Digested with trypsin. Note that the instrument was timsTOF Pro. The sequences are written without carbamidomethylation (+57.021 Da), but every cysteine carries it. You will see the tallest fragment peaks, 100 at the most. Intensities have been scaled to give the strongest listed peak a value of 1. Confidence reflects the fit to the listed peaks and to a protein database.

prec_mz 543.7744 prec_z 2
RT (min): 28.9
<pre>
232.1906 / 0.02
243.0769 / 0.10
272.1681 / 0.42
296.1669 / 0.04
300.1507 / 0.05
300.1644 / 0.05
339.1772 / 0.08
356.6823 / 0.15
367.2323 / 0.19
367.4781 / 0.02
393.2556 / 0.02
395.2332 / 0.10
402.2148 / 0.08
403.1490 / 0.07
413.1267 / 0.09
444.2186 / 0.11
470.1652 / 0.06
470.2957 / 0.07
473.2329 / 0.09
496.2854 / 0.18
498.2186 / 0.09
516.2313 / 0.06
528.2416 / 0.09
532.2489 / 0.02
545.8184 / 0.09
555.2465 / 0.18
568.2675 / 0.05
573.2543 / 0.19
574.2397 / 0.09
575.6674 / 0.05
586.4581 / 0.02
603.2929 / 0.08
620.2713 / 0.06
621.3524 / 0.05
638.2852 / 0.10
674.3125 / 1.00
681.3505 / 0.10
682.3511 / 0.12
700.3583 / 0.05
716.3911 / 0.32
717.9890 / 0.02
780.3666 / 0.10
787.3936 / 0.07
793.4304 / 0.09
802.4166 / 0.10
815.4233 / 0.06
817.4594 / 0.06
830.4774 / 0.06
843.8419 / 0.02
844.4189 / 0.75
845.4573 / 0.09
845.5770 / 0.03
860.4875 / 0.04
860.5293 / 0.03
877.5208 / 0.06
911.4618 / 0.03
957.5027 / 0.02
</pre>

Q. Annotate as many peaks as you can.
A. 272.17 y2 | 444.22 y4 | 573.25 y5 | 674.31 y6 | 787.39 y7 | 844.42 y8 | 957.50 y9 | 300.15 b3 | 700.36 b7 | 555.25 y5-H2O | 395.23 b4-H2O | 496.29 b5-H2O | 682.35 b7-H2O

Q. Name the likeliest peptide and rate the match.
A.
1. EIGLTEGDPR (0.99)